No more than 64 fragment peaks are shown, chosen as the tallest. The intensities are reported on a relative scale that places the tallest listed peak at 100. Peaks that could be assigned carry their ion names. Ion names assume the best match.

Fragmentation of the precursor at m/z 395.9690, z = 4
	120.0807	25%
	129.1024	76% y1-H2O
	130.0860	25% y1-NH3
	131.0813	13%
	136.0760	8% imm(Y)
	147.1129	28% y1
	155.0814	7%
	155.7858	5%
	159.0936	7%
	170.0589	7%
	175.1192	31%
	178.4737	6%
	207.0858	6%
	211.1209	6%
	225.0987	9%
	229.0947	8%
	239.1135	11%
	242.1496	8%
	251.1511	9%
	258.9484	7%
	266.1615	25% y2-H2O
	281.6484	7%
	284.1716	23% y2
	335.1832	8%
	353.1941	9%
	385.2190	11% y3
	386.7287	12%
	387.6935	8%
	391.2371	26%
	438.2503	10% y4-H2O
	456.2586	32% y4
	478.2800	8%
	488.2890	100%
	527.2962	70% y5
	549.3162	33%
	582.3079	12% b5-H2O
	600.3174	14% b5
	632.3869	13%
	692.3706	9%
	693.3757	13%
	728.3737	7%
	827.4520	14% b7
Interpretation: VLHSYLNNLAATHK (firm)
Modified residues: none
Formula: C71H113N21O20
Theoretical neutral mass: 1579.8471 Da
Precursor error: -0.1 ppm
Bonds covered: 7 of 13
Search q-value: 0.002
Protein: Uncharacterized protein LOC113492256 (LOC113492256, A0A7E5VB19)
Protein's organism: Trichoplusia ni
Residues the ladder does not order: V1-Y5, L6-N7, N8-L9

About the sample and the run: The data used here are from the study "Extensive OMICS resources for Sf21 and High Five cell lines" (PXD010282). The study's record names Spodoptera frugiperda and Trichoplusia ni. Sample conditions: strain: High Five; material: cells; extract: tryptic peptides, high pH reversed-phase prefractionated; method: MaxQuant Andromeda peak list, HCD FTMS. Digestion enzyme: trypsin. Fragments with a clear isotope pattern were recalculated as singly charged ions.